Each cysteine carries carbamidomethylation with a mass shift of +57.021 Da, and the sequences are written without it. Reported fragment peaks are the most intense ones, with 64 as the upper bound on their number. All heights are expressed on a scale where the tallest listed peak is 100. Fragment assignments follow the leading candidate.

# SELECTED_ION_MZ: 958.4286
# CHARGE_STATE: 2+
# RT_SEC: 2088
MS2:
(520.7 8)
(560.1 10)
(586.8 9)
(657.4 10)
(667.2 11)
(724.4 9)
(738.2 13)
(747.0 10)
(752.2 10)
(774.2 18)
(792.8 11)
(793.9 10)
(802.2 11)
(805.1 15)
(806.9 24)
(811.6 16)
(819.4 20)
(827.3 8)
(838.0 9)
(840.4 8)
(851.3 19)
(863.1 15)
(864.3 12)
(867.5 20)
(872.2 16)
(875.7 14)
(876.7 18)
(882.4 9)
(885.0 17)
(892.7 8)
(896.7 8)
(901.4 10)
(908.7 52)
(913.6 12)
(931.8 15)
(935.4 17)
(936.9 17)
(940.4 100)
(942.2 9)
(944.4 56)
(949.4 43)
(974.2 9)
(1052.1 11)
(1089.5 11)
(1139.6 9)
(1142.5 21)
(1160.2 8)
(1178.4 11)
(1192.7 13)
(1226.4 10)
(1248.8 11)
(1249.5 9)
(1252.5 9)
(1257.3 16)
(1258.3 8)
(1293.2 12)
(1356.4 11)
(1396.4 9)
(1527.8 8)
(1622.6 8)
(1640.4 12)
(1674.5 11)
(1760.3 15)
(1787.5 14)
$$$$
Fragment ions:
- 667.2: y5
- 724.4: y6 +G
- 811.6: y7 +S
- 1192.7: b11
- 1249.5: b12 +G
- 1527.8: b14 +YD
What it could be: {"SYFYEDGSVGSGYDLEK": "99%"}
PTMs: none; Elemental formula: C86H118N18O32; Calculated mass: 1914.8160 Da; Mass error: +13.9 ppm; Share of listed intensity explained: 7%; Source protein: DNA polymerase III PolC-type (polC, A0A2T5IK89); Protein positions: 924-940; Protein's organism: Trichococcus patagoniensis; Neutral mass: 1914.843 Da

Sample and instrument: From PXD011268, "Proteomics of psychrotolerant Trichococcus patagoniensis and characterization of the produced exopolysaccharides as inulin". Sample from Trichococcus patagoniensis. Peptides were generated by digestion with trypsin. Instrument: LTQ Orbitrap, CID. Expect fragment mass errors of up to 0.5 m/z.